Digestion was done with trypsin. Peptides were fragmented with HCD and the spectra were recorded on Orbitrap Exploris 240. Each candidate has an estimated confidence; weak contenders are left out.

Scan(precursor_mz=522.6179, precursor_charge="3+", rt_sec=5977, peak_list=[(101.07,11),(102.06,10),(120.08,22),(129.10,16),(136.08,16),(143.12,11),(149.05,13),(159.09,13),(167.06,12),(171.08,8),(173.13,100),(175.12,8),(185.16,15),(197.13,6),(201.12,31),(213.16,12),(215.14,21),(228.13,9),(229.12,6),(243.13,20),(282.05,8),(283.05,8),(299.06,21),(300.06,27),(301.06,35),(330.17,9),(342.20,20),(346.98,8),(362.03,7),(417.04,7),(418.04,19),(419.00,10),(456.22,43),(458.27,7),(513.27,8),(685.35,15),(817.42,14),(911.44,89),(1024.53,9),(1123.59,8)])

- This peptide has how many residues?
  13 amino acid residues.

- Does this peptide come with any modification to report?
  Negative.

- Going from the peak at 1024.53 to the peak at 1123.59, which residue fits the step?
  The step is 99.06; valine (V) has residue mass 99.07 and matches it.

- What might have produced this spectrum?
  TVEIVIPELHEMR - 0.99

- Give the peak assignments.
  102.06 Imm-E, 173.13 a2, 175.12 y1, 185.16 IV-CO internal, 201.12 b2, 213.16 IV internal, 215.14 EI-CO internal, 229.12 VE internal, 243.13 EI internal, 330.17 b3, 342.20 VEI internal, 456.22 y7²⁺, 685.35 y5, 911.44 y7, 1024.53 y8, 1123.59 y9

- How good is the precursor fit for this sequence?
  The theoretical value, m/z 522.6167, yields a relative error of +2.3 ppm.

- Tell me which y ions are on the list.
  y1, y5, y7, y8 and y9.